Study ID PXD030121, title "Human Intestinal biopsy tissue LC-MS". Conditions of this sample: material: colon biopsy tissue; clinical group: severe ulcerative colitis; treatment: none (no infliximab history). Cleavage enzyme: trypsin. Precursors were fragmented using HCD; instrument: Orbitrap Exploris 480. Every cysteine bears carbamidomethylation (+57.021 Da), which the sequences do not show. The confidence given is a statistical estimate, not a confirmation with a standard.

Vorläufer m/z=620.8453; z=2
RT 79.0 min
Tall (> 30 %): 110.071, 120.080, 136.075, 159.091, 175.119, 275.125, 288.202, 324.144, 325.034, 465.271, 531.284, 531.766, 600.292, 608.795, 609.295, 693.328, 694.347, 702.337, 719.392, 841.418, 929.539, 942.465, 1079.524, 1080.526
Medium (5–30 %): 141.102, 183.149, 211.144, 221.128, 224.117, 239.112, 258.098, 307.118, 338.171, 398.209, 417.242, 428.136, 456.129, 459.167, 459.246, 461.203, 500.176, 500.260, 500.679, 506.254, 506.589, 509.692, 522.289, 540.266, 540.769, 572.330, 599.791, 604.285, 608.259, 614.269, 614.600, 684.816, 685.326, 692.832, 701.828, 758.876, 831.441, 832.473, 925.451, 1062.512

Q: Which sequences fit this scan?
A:
1) (pyro)-QVTPLFIHFR | high

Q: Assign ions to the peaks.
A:
110.071  imm. H
120.080  imm. F
175.119  y1
459.246  y3
465.271  y7^2+
522.289  b5
572.330  y4
719.392  y5
832.473  y6
929.539  y7

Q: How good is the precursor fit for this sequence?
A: Compared with the calculated m/z (620.8455), the error amounts to -0.3 ppm.